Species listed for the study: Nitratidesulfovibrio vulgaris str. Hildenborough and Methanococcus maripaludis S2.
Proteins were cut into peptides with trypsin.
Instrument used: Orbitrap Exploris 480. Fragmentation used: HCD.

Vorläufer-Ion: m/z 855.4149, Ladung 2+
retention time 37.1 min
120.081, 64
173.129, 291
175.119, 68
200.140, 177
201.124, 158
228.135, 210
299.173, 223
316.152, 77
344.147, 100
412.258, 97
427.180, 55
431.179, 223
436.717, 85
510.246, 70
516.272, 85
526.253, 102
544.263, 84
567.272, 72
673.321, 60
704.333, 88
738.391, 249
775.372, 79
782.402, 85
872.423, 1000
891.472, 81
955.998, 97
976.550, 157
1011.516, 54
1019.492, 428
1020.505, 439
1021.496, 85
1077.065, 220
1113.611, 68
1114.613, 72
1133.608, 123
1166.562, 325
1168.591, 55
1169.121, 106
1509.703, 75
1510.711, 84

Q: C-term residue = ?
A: Arginine, i.e. R.

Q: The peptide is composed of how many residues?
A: Its length is 14 residues.

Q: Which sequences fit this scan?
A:
1. TVDDLFFPAHMNFR (confidence 99%)

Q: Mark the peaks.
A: 120.081 imm. F | 173.129 a2 | 175.119 y1 | 201.124 b2 | 316.152 b3 | 344.147 int. DDL | 431.179 b4 | 436.717 y7^2 | 510.246 y8^2 | 516.272 a5 | 526.253 b5-18 | 544.263 b5 | 567.272 y4 | 673.321 b6-18 | 704.333 y5 | 775.372 y6 | 872.423 y7 | 1019.492 y8 | 1166.562 y9 | 1509.703 y12 | 1510.711 y12 13C
Likely also present: NLALLEETLASTGHHPVYVELTR [z=3] - 228.135 b2 | 299.173 b3 | 412.258 b4 | 976.550 y8 | 1113.611 y9